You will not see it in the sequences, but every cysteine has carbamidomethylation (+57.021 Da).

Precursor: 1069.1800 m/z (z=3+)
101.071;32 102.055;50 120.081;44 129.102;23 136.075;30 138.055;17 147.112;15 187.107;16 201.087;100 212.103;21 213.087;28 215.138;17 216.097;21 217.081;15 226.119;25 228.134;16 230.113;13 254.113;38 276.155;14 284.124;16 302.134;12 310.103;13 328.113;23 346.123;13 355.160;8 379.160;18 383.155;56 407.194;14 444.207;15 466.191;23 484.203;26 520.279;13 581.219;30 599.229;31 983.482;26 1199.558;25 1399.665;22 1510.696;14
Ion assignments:
147.112 y1 +K
276.155 y2 +E
407.194 y3 +M
520.279 y4 +L
983.482 y8
1199.558 y10 +TD
1399.665 y12 +SL
254.113 b3 +[-17.0265]-QAA
383.155 b4 +E
484.203 b5 +T
599.229 b6 +D
129.102 y1-18
1510.696 y13-17
466.191 b5-18
581.219 b6-18
226.119 a3
355.160 a4
201.087 internal AE
212.103 internal QT-18
215.138 internal TL
216.097 internal SQ
217.081 internal TD
228.134 internal VQ
230.113 internal QT
284.124 internal AET-18
302.134 internal AET
328.113 internal ETD-18
346.123 internal ETD
379.160 internal SQY
444.207 internal TDVQ
101.071 Q immonium
102.055 E immonium
120.081 F immonium
136.075 Y immonium
Candidate sequences:
  [-17.0265]-QAAETDVQTLFSQYLQSLTDYGKDLMEK 90%
Calculated mass: 3204.5173 Da
Cleavages seen: 11 of 27
Protein: Apolipoprotein A-II (Apoa2, P04638)
Precursor neutral mass: 3204.518 Da
Order not fixed by the main ion series: Q1-A3, V7-Q16, S17-L18, T19-D20, Y21-D24

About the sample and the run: In terms of species, the sample is from Rattus norvegicus. Recorded for this sample: method: nanoLC-MS/MS, data-dependent acquisition, label-free. The protease used was trypsin.